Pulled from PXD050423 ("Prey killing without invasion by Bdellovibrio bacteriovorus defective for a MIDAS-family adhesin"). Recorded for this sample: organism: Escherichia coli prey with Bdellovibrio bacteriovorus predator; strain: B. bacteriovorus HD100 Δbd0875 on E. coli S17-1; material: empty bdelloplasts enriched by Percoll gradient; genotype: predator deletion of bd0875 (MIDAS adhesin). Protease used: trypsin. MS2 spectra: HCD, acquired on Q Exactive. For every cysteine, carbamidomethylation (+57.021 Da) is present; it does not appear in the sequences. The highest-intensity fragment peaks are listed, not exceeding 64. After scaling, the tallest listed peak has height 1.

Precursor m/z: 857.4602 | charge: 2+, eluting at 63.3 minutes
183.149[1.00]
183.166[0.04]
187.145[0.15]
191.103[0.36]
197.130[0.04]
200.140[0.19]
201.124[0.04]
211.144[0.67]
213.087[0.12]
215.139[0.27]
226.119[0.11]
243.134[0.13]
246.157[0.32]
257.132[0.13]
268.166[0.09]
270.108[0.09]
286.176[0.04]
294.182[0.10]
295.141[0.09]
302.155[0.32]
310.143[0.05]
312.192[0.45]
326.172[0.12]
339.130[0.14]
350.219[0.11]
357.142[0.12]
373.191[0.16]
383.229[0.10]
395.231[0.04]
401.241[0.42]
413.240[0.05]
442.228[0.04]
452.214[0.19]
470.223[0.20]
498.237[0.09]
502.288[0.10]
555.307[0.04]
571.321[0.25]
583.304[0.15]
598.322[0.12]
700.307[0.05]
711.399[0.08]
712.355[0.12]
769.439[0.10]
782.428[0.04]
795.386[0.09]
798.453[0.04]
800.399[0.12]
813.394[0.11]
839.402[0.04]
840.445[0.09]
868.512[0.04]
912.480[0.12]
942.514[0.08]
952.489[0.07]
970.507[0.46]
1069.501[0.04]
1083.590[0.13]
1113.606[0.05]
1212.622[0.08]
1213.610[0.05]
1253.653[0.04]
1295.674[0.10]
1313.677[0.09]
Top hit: GLMAKPDGSIIETPITA - very high, 99%
Modified residues: none
Elemental formula: C75H128N18O25S
Calculated mass: 1712.9019 Da
Mass error: +2.3 ppm
Backbone bonds with an ion: 7 of 16
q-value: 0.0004
Residues whose order the peaks leave open: G1-M3, K5-I10, P14-I15, T16-A17
Interpreted peaks:
183.149[1.00] ?
183.166[0.04] ?
187.145[0.15] ?
191.103[0.36] y2+
197.130[0.04] ?
200.140[0.19] ?
201.124[0.04] ?
211.144[0.67] ?
213.087[0.12] ?
215.139[0.27] ?
226.119[0.11] ?
243.134[0.13] ?
246.157[0.32] ?
257.132[0.13] ?
268.166[0.09] ?
270.108[0.09] internal PDG
286.176[0.04] y3-H2O+
294.182[0.10] internal TPI-H2O
295.141[0.09] ?
302.155[0.32] b3+
310.143[0.05] ?
312.192[0.45] internal TPI
326.172[0.12] ?
339.130[0.14] ?
350.219[0.11] ?
357.142[0.12] internal PDGS
373.191[0.16] b4+
383.229[0.10] y4-H2O+
395.231[0.04] ?
401.241[0.42] y4+
413.240[0.05] internal TPIT
442.228[0.04] ?
452.214[0.19] ?
470.223[0.20] internal PDGSI
498.237[0.09] ?
502.288[0.10] y5+
555.307[0.04] ?
571.321[0.25] ?
583.304[0.15] ?
598.322[0.12] ?
700.307[0.05] ?
711.399[0.08] ?
712.355[0.12] ?
769.439[0.10] ?
782.428[0.04] ?
795.386[0.09] ?
798.453[0.04] ?
800.399[0.12] ?
813.394[0.11] ?
839.402[0.04] b9-H2O+
840.445[0.09] ?
868.512[0.04] ?
912.480[0.12] ?
942.514[0.08] a10+
952.489[0.07] b10-H2O+
970.507[0.46] b10+
1069.501[0.04] ?
1083.590[0.13] b11+
1113.606[0.05] ?
1212.622[0.08] b12+
1213.610[0.05] ?
1253.653[0.04] ?
1295.674[0.10] b13-H2O+
1313.677[0.09] b13+